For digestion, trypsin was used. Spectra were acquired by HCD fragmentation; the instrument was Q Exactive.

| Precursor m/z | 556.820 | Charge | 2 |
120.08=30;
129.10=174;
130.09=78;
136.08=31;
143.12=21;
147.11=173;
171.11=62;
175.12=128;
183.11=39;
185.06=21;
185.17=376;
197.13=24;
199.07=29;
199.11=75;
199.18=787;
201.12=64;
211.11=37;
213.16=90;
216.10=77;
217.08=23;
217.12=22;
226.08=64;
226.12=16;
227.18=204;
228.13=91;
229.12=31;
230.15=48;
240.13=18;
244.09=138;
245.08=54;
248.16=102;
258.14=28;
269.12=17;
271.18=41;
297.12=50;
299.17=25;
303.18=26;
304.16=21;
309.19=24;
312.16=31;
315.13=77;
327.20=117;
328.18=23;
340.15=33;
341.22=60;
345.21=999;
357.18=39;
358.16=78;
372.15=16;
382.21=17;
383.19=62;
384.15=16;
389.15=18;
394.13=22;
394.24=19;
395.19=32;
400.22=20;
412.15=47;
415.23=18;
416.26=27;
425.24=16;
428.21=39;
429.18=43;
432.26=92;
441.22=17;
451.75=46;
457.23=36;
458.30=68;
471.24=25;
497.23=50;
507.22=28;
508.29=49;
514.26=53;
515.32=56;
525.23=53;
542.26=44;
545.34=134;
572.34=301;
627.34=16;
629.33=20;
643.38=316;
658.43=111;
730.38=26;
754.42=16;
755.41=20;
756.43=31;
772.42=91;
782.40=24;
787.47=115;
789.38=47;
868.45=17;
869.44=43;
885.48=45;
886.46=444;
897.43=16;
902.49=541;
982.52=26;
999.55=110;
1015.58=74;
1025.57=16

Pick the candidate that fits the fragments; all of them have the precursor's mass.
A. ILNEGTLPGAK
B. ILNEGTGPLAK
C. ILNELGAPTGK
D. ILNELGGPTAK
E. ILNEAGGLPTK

(E)

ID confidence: very strong
Peak annotations:
y1-H2O+	129.10
y1-NH3+	130.09
internal-GL-CO	143.12
y1+	147.11
internal-GL	171.11
internal-PT	199.11
a2+	199.18
internal-NE-CO	216.10
internal-NE-H2O	226.08
b2+	227.18
internal-LN	228.13
y2-H2O+	230.15
internal-NE	244.09
y2+	248.16
internal-NEA-H2O	297.12
internal-AGGL	299.17
internal-NEA	315.13
y3-H2O+	327.20
y3-NH3+	328.18
b3+	341.22
y3+	345.21
internal-LNE	357.18
internal-NEAG	372.15
internal-LNEA	428.21
y4+	458.30
y5+	515.32
y6+	572.34
y7+	643.38
y8-H2O+	754.42
y8+	772.42
y9-H2O+	868.45
y9-NH3+	869.44
y9+	886.46
y10-NH3+	982.52
y10+	999.55